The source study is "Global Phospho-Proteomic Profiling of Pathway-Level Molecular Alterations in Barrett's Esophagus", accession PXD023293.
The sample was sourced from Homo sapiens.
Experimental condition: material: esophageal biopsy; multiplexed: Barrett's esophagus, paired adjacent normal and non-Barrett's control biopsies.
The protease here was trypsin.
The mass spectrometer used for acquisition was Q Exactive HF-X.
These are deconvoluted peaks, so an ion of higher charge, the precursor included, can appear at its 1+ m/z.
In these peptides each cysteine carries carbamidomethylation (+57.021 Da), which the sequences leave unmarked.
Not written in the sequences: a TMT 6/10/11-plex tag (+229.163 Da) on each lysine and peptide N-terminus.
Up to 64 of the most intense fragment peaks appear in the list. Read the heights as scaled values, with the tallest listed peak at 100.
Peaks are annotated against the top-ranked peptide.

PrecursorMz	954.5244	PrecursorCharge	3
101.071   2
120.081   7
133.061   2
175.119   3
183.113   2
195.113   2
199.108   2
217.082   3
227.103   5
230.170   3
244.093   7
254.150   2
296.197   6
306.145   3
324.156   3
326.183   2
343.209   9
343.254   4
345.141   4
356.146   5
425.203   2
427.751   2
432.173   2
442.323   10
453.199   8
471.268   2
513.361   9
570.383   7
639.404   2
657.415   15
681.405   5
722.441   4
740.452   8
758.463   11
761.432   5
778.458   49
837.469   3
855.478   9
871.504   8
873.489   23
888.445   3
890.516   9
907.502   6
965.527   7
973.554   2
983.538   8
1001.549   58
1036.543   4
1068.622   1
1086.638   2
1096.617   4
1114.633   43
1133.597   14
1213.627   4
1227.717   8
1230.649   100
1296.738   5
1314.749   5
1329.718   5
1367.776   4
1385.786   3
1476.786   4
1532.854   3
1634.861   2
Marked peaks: 175.12 [y1 +R], 343.21 [y3 +PA], 471.27 [y4 +Q], 681.41 [y6 +PL], 778.46 [y7 +P], 907.50 [y8 +E], 1036.54 [y9 +E], 1133.60 [y10 +P], 1230.65 [y11 +P], 1329.72 [y12 +V], 1476.79 [y13 +F], 1634.86 [y15 +SA], 343.25 [b1 +L], 442.32 [b2 +V], 513.36 [b3 +A], 570.38 [b4 +G], 657.42 [b5 +S], 758.46 [b6 +T], 873.49 [b7 +D], 1001.55 [b8 +Q], 1114.63 [b9 +L], 1227.72 [b10 +L], 1314.75 [b11 +S], 1385.79 [b12 +A], 1532.85 [b13 +F], 326.18 [y3-NH3], 761.43 [y7-NH3], 1213.63 [y11-NH3], 639.40 [b5-H2O], 740.45 [b6-H2O], 855.48 [b7-H2O], 983.54 [b8-H2O], 1096.62 [b9-H2O], 1296.74 [b11-H2O], 1367.78 [b12-H2O], 973.55 [a8], 1086.64 [a9], 195.11 [PP internal], 199.11 [PE-CO internal], 217.08 [TD internal], 227.10 [PE internal], 244.09 [DQ internal], 306.15 [SAF internal], 324.16 [PPE internal], 345.14 [TDQ internal], 356.15 [PEE internal], 432.17 [STDQ internal], 453.20 [PPEE internal], 101.07 [immonium Q], 120.08 [immonium F], 230.17 [cleaved tag]
Possible sequences:
- LVAGSTDQLLSAFVPPEEPPLQPAR | 99%
Mods: only the fixed ones
Monoisotopic mass: 2860.5537 Da
Matched intensity: 91%
Backbone bonds with an ion: 22 of 24
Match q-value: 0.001
Protein match: Ribosome biogenesis protein BOP1 (BOP1, Q14137)
Protein positions: 490-514
Taxon: Homo sapiens